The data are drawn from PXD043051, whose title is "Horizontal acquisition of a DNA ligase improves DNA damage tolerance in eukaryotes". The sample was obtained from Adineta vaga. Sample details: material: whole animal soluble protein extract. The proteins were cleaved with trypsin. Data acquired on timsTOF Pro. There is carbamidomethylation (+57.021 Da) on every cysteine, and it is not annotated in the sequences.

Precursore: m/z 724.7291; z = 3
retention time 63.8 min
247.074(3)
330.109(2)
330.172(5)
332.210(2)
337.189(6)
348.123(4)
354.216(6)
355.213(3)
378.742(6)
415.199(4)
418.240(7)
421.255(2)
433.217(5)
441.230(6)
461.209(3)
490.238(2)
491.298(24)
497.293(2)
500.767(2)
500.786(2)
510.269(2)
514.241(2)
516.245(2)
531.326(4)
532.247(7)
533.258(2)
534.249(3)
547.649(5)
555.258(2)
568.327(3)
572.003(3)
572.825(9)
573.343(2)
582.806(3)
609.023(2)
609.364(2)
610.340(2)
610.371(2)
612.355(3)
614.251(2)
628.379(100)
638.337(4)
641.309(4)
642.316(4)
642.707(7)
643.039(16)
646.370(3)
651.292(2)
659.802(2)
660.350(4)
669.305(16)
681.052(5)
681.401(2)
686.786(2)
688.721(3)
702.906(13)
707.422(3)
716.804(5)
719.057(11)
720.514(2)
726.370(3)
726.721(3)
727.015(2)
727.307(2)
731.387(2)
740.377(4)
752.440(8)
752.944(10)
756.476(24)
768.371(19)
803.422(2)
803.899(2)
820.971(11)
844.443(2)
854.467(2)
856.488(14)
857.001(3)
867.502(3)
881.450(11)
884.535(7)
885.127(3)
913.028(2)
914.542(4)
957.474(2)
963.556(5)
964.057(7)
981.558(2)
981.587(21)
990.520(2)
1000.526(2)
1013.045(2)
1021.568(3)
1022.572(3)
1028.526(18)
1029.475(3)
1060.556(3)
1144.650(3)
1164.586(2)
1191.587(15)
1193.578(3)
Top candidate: MDTLAHVLFYPQKPLAATR
Probability: 0.99
Monoisotopic mass: 2171.1561 Da
Matched intensity: 73%
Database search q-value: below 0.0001
Assignments: 247.074 b2, 330.109 b3-H2O, 348.123 b3, 354.216 internal PQK, 378.742 y7++, 418.240 y4, 421.255 internal LAHV, 441.230 b8++, 461.209 b4, 491.298 y9++, 514.241 b5-H2O, 531.326 y5, 532.247 b5, 572.825 y10++, 609.023 y16+++, 610.371 y6-H2O, 628.379 y6, 641.309 a6, 642.707 y17+++, 646.370 y11++, 651.292 b6-H2O, 669.305 b6, 681.052 y18+++, 702.906 y12++, 719.057 prec-NH3+++, 740.377 a7, 752.440 y13++, 752.944 y13++ M+1, 756.476 y7, 768.371 b7, 820.971 y14++, 856.488 y15++, 867.502 y8-NH3, 881.450 b8, 884.535 y8, 913.028 y16++, 963.556 y17++, 964.057 y17++ M+1, 981.587 y9, 990.520 b18-H2O++, 1000.526 a9, 1028.526 b9, 1144.650 y10, 1191.587 b10